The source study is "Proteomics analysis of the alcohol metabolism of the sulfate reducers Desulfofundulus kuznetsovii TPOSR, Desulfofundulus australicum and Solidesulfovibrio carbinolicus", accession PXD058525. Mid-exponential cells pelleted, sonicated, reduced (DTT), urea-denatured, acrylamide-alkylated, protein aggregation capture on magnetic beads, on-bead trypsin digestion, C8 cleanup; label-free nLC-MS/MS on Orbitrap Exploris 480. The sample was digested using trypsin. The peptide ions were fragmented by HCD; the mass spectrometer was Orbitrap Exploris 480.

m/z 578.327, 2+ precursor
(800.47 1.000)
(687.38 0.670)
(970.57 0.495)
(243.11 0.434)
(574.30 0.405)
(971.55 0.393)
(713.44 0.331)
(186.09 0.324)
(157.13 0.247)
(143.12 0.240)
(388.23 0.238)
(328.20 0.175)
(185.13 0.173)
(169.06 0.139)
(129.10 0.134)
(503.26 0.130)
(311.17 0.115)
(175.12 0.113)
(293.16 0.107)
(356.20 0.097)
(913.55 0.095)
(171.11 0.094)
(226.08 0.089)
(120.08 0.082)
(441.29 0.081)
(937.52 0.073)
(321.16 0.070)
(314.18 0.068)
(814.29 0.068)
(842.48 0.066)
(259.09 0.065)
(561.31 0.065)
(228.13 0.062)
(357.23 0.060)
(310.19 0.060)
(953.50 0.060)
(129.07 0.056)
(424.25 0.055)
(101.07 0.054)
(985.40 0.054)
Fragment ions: y1+ (175.12) | y4+ (388.23) | y5+ (503.26) | y6+ (574.30) | y7+ (687.38) | y8+ (800.47) | y9+ (913.55) | y10+ (970.57) | b2+ (186.09) | b3+ (243.11) | b4+ (356.20) | b2-NH3+ (169.06) | b3-NH3+ (226.08) | a4+ (328.20) | int GI-CO (143.12) | int LA-CO (157.13) | int GI (171.11) | int LA (185.13) | imm Q (101.07)
Proposed peptide: GQGIILADGGVR
ID confidence: highly likely
Close rivals: none close
Formula: C49H86N16O16
Intensity explained: 71%
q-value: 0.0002
Neutral mass: 1154.639 Da
Residues whose order the peaks leave open: G1-Q2, G9-V11